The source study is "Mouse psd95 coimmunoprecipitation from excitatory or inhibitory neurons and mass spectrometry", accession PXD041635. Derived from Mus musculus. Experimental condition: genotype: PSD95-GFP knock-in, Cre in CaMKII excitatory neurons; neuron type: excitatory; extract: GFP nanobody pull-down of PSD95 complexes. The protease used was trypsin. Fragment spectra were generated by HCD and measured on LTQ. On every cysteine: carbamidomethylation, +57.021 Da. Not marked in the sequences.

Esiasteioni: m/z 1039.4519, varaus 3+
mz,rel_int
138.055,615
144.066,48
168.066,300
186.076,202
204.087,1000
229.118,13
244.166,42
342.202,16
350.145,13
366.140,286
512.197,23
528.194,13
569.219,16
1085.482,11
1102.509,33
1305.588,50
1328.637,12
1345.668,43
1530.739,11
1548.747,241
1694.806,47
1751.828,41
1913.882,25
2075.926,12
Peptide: VELVAMNETDPK plus an N-glycan near 1769 Da; its composition is open, taking the precursor as the M+2 isotope peak
Conf.: 0.90
Precursor neutral mass: 3115.334 Da
Assigned peaks:
244.166,y2
229.118,b2
342.202,b3
1102.509,b10
1085.482,b10-NH3
138.055,ox HexNAc fragment
144.066,ox HexNAc fragment
168.066,ox HexNAc-2H2O
186.076,ox HexNAc-H2O
204.087,ox HexNAc
366.140,ox HexHexNAc
512.197,ox HexHexNAcFuc
528.194,ox Hex2HexNAc
1345.668,Y0
1548.747,Y1
1694.806,Y1+Fuc
1751.828,Y2
1913.882,Y3
2075.926,Y4